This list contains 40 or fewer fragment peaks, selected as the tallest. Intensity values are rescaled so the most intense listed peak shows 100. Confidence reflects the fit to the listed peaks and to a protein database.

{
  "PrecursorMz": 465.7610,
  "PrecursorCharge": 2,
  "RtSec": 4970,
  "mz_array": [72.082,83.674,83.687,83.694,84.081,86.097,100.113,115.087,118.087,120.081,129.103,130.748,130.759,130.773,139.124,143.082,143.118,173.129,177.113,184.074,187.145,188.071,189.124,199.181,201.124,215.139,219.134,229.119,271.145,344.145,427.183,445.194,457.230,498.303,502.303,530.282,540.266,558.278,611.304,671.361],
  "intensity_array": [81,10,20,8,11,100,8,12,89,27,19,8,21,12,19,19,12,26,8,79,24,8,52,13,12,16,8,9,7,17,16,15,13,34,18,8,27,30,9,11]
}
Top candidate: TLDDLIAAV
Certainty: 99%
Not ruled out: none in contention
Calculated monoisotopic mass: 929.5070 Da
Precursor mass error: +0.5 ppm
Intensity explained: 59%
Cleavages seen: 6 of 8
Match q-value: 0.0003
Protein: Ankyrin repeat and KH domain-containing protein 1 (ANKHD1, Q8IWZ3)
Position in protein: 995-1003
Organism: Homo sapiens
Measured neutral mass: 929.507 Da
Annotated peaks: 72.082: imm V | 86.097: imm L/I | 115.087: int AA-CO | 118.087: y_1 | 143.082: int AA | 187.145: a_2 | 189.124: y_2 | 201.124: int LD-CO | 215.139: b_2 | 229.119: int LD | 344.145: int LDD | 427.183: b_4-H2O | 445.194: b_4 | 457.230: int LDDL | 530.282: a_5 | 540.266: b_5-H2O | 558.278: b_5 | 671.361: b_6

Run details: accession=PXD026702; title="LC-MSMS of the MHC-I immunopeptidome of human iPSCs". This sample is of Homo sapiens origin. The peptides were measured without protease digestion. MS/MS acquired on Q Exactive HF.